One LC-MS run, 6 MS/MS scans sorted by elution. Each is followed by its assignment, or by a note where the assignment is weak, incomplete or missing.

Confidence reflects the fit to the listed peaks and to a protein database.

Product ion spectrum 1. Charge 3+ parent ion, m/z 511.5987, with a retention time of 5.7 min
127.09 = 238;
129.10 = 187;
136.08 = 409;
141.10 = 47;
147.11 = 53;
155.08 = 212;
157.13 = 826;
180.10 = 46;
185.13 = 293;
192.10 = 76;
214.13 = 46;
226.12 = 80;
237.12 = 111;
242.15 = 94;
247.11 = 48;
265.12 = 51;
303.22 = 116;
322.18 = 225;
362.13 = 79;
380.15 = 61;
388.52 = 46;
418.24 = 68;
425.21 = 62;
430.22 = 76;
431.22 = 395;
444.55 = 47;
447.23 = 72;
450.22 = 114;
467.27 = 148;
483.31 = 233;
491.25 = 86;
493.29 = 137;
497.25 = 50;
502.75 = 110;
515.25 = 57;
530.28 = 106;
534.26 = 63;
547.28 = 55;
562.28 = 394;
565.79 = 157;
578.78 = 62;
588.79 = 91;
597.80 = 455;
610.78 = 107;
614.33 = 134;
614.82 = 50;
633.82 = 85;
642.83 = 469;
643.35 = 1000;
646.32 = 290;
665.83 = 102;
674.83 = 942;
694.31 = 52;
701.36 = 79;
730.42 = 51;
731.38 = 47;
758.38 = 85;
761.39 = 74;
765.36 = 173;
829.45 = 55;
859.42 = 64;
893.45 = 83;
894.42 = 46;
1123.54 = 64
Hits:
  ALGPATEKAM[+15.9949]EDRK (99%)
From protein: Stage V sporulation protein T (DEACI_0532, A0A8S0W1U2)
Fragment assignments: 674.83 [y(12)^2], 157.13 [a(2)], 642.83 [y(12)-CH4SO^2], 597.80 [y(10)^2], 431.22 [y(11)^3], 562.28 [y(9)^2], 185.13 [b(2)], 646.32 [y(11)^2], 127.09 [internal GP-CO], 155.08 [internal GP], 129.10 [y(1)-H2O], 765.36 [y(6)], 565.79 [y(10)-CH4SO^2], 614.33 [y(11)-CH4SO^2], 303.22 [y(2)], 450.22 [y(12)^3], 502.75 [y(8)-H2O^2], 530.28 [y(9)-CH4SO^2], 665.83 [y(12)-H2O^2], 242.15 [b(3)], 588.79 [y(10)-H2O^2], 893.45 [y(7)], 226.12 [internal GPA], 701.36 [y(6)-CH4SO], 447.23 [y(7)^2], 418.24 [y(3)], 1123.54 [y(9)], 829.45 [y(7)-CH4SO], 547.28 [y(4)], 147.11 [y(1)], 694.31 [y(5)], 731.38 [y(13)^2]

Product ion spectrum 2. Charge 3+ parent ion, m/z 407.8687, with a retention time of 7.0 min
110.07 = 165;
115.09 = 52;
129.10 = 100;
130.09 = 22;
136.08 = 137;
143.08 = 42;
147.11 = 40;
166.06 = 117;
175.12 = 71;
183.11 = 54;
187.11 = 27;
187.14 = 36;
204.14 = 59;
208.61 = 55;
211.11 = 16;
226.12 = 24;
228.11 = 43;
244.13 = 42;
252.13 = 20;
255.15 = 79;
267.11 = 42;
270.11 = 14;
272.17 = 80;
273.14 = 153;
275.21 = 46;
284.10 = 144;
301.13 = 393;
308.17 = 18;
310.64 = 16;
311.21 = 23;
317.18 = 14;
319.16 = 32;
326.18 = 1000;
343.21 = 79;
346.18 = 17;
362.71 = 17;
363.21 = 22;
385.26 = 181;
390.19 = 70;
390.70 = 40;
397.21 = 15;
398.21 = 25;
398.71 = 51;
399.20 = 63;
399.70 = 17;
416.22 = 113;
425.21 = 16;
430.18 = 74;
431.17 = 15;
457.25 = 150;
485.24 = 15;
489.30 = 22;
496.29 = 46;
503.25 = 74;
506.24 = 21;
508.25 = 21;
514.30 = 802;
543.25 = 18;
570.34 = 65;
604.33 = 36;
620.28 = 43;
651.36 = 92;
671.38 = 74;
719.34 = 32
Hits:
  NPHGVDVSPDGK (90%)
From protein: Cytochrome-c oxidase (DEACI_0711, A0A8S0WEF1)
Fragment assignments: 110.07 [immonium H], 416.22 [y(4)], 129.10 [y(1)-H2O], 503.25 [y(5)], 204.14 [y(2)], 208.61 [y(4)^2], 620.28 [b(6)], 147.11 [y(1)], 319.16 [y(3)], 719.34 [b(7)], 187.11 [y(2)-NH3], 398.21 [y(4)-H2O], 130.09 [y(1)-NH3], 252.13 [y(5)^2], 399.70 [y(8)-H2O^2], 310.64 [b(6)^2], 485.24 [y(5)-H2O]
Apparently also in the isolation window: AATLNPAR [z=2] - 143.08 [b(2)], 175.12 [y(1)], 244.13 [b(3)], 343.21 [y(3)], 457.25 [y(4)], 570.34 [y(5)], 671.38 [y(6)]

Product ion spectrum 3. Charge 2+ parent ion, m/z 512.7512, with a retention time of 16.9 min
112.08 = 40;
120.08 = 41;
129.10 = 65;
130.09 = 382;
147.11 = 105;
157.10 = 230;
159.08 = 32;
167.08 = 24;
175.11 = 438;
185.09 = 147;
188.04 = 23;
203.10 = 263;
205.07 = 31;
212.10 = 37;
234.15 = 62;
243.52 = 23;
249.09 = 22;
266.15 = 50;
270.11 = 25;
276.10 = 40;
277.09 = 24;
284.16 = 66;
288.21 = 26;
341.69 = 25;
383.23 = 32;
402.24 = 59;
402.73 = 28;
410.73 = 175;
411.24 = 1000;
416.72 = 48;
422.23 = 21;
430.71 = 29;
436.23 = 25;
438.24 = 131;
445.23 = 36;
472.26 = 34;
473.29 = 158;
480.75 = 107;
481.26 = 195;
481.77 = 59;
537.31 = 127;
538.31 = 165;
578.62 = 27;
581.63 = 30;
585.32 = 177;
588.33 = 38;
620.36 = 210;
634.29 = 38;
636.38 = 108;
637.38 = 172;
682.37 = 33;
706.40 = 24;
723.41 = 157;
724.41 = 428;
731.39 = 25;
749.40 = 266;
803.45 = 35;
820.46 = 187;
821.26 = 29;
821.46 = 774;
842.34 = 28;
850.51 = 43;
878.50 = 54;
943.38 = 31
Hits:
  AGM[+15.9949]EFANRL (90%)
From protein: Pyruvate ferredoxin/flavodoxin oxidoreductase protein (DEACI_0623, A0A8S0XV34)
Fragment assignments: 749.40 [y(6)], 620.36 [y(5)], 473.29 [y(4)], 480.75 [precursor-CH4SO^2], 402.24 [y(3)], 120.08 [immonium F], 276.10 [b(3)], 212.10 [b(3)-CH4SO], 288.21 [y(2)], 731.39 [y(6)-H2O]

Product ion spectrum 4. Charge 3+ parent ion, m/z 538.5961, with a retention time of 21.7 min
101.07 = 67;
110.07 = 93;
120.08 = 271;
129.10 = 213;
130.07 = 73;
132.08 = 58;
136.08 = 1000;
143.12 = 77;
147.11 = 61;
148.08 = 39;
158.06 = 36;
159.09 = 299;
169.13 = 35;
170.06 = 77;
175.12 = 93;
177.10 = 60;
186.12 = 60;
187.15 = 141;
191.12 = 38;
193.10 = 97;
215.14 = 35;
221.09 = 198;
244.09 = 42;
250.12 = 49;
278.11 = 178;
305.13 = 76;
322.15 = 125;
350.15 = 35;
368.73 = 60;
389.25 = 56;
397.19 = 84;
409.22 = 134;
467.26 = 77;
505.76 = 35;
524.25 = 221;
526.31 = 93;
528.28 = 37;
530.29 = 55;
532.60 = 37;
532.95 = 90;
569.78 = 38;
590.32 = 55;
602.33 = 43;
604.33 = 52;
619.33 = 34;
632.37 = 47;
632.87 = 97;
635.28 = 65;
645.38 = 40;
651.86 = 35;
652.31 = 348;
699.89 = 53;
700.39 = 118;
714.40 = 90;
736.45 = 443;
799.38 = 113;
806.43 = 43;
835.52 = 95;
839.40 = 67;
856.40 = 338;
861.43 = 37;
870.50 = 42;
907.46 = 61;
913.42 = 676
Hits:
  QEAFEGLYHTYQK (90%)
From protein: Oligopeptidase F (DEACI_1797, A0A8S0WN92)
Fragment assignments: 136.08 [immonium Y], 120.08 [immonium F], 129.10 [y(1)-H2O], 110.07 [immonium H], 101.07 [a(1)], 839.40 [y(6)], 147.11 [y(1)], 569.78 [y(9)^2]
Apparently also in the isolation window: YGGFQDSFR [z=2] - 175.12 [y(1)], 221.09 [b(2)], 278.11 [b(3)], 409.22 [y(3)], 524.25 [y(4)], 652.31 [y(5)], 799.38 [y(6)], 856.40 [y(7)], 913.42 [y(8)]

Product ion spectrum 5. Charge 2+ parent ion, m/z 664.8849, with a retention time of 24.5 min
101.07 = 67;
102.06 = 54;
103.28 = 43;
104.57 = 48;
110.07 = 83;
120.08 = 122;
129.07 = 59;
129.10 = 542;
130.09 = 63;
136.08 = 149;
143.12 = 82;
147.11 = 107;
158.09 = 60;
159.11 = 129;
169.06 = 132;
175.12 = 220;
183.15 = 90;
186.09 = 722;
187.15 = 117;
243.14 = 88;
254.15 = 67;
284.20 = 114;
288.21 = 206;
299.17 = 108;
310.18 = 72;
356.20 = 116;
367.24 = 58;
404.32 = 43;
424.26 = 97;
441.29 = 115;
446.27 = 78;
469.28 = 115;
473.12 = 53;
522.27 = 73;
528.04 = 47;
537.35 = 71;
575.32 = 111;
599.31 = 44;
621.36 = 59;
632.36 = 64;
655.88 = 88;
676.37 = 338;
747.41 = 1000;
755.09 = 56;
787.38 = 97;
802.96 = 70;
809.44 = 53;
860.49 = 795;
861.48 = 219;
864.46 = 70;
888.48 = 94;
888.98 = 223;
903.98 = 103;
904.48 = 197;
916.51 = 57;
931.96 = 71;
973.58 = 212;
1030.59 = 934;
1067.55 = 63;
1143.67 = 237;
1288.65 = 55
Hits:
  GQIGLIATEATVR (99%)
From protein: Glutamate racemase (murI, A0A8S0XA50)
Fragment assignments: 747.41 [y(7)], 1030.59 [y(10)], 860.49 [y(8)], 186.09 [b(2)], 676.37 [y(6)], 1143.67 [y(11)], 175.12 [y(1)], 973.58 [y(9)], 169.06 [b(2)-NH3], 356.20 [b(4)], 441.29 [a(5)], 469.28 [b(5)], 284.20 [internal IGL], 575.32 [y(5)], 299.17 [b(3)], 655.88 [precursor-H2O^2], 446.27 [y(4)], 101.07 [immonium Q], 158.09 [a(2)], 102.06 [immonium E]

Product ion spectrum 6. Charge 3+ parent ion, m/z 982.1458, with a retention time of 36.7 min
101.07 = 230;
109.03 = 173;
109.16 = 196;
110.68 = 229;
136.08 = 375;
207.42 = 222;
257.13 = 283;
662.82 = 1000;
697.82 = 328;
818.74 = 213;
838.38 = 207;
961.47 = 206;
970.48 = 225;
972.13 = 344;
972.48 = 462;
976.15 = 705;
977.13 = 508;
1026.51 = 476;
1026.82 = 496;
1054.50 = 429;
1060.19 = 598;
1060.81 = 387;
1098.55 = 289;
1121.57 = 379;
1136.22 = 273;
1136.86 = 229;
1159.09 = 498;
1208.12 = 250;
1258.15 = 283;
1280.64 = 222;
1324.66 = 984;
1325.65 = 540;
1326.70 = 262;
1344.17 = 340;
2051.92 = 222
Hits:
  AGQPGKMGLDYEM[+15.9949]LLPPYDYDLASVGK (45%)
  AGQPGKM[+15.9949]GLDYEMLLPPYDYDLASVGK (15%)
Fragment assignments, taking the likeliest candidate: 662.82 [y(12)^2], 1324.66 [y(12)], 976.15 [precursor-H2O^3], 136.08 [immonium Y], 697.82 [b(13)^2], 257.13 [b(3)], 101.07 [a(2)]

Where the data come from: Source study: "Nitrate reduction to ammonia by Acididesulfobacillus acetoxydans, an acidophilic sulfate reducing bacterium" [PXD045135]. The sample originates from Acididesulfobacillus acetoxydans. Conditions of this sample: strain: DSM 29876; material: cells; medium: anoxic basal medium with glycerol and yeast extract; time: mid-exponential phase; treatment: nitrate as electron acceptor (20 mM nitrate). Protease used: trypsin. Mass spectrometer: Orbitrap Exploris 480. Fragmentation method: HCD.